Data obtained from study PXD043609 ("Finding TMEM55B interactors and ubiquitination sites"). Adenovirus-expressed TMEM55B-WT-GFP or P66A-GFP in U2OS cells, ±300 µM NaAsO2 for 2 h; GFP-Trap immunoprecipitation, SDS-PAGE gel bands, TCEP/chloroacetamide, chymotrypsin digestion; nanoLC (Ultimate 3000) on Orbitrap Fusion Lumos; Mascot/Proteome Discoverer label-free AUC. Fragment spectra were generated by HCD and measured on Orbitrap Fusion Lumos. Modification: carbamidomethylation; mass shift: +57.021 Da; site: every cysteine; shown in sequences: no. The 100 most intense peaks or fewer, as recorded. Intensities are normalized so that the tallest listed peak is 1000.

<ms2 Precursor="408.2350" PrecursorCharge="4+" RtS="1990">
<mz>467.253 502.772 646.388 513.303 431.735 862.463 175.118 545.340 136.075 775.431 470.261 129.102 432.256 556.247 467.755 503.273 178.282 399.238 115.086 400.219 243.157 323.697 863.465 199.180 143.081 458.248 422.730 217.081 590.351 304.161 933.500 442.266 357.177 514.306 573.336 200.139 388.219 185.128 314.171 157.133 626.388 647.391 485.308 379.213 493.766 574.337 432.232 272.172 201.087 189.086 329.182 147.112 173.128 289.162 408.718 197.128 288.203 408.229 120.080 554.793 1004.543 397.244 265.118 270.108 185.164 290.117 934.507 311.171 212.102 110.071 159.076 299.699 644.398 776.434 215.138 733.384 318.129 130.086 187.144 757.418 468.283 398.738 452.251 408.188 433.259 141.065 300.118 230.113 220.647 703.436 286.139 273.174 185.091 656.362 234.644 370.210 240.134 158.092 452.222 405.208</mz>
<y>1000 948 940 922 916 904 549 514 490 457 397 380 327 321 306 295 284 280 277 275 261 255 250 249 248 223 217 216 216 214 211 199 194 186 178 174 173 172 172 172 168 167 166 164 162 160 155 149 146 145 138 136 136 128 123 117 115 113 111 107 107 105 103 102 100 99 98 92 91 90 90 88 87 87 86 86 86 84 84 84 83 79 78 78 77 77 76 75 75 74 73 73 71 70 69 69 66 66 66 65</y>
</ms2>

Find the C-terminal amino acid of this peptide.
R, that is, arginine.

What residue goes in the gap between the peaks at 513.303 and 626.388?
Subtraction gives 113.085, which matches the residue mass of leucine or isoleucine (L/I) (113.084).

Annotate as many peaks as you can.
175.118 y1 +R
304.161 y2 +E
432.256 y3 +K
545.340 y4 +L
646.388 y5 +T
323.697 y5 2+
775.431 y6 +E
388.219 y6 2+
862.463 y7 +S
431.735 y7 2+
933.500 y8 +A
467.253 y8 2+
1004.543 y9 +A
502.772 y9 2+
200.139 b2 +AK
329.182 b3 +E
400.219 b4 +A
513.303 b5 +L
626.388 b6 +I
158.092 y1-NH3
757.418 y6-H2O
379.213 y6-H2O 2+
422.730 y7-H2O 2+
458.248 y8-H2O 2+
493.766 y9-H2O 2+
311.171 b3-H2O
485.308 a5
115.086 int. AA-CO
141.065 int. AS-H2O
143.081 int. AA
157.133 int. AL-CO
159.076 int. AS
185.128 int. AL
187.144 int. TL-CO
189.086 int. SE-CO
197.128 int. TL-H2O
201.087 int. EA
212.102 int. AAS-H2O
215.138 int. TL
217.081 int. SE
230.113 int. AAS
300.118 int. SET-H2O
314.171 int. EAL
318.129 int. SET
442.266 int. KEAL
432.232 y7 2+ M+1
433.259 y3 M+1
467.755 y8 2+ M+1
503.273 y9 2+ M+1
514.306 b5 M+1
647.391 y5 M+1
776.434 y6 M+1
863.465 y7 M+1
934.507 y8 M+1

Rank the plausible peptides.
AKEALIAASETLKER - almost certain

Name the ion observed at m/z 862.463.
m/z 862.463, ion y7, the last 7 residues (SETLKER), charge 1+.

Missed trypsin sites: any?
2 altogether: after K2 and K13.